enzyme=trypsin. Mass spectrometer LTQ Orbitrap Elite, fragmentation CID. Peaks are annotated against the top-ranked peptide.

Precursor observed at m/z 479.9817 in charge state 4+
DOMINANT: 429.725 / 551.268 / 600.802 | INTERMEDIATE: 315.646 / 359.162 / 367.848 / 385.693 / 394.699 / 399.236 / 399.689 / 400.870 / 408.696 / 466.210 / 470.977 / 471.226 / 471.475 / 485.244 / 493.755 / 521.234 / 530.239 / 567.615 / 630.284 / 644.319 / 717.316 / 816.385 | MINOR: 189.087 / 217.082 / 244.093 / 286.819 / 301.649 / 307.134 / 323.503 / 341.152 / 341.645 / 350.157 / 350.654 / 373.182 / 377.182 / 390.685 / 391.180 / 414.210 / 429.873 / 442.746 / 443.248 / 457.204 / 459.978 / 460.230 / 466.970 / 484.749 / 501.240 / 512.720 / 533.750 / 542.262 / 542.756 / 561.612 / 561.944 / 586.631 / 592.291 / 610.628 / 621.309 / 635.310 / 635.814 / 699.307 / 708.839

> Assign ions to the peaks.
* 551.27 = y9(2+)
* 429.73 = y7(2+)
* 600.80 = y10(2+)
* 644.32 = y11(2+)
* 493.76 = y8(2+)
* 567.62 = y14(3+)
* 399.69 = b7-H2O(2+)
* 359.16 = b6(2+)
* 466.21 = b8(2+)
* 408.70 = b7(2+)
* 530.24 = b9(2+)
* 717.32 = b6
* 315.65 = b5(2+)
* 816.39 = b7
* 367.85 = y9(3+)
* 630.28 = b5
* 521.23 = b9-H2O(2+)
* 485.24 = y8-NH3(2+)
* 400.87 = y10(3+)
* 350.16 = b6-H2O(2+)
* 542.76 = y9-NH3(2+)
* 286.82 = y7(3+)
* 501.24 = b4
* 457.20 = b8-H2O(2+)
* 699.31 = b6-H2O
* 217.08 = b2
* 244.09 = int DQ
* 484.75 = y8-H2O(2+)
* 542.26 = y9-H2O(2+)
* 708.84 = y12(2+)
* 635.81 = y11-H2O(2+) isotope
* 635.31 = y11-H2O(2+)
* 592.29 = y10-NH3(2+)
* 189.09 = a2
* 414.21 = int ERQ
* 373.18 = b3
* 307.13 = b5-NH3(2+)
* 610.63 = y15(3+)

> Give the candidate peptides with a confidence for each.
SERQESVDQPEETARR
How sure: 99%
Next best: none in contention

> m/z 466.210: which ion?
At m/z 466.210 the ion is b8(2+), which denotes the first 8 residues (SERQESVD), charge 2+.

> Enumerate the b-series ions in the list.
b2, b3, b4, b5, b6, b7, b8 and b9.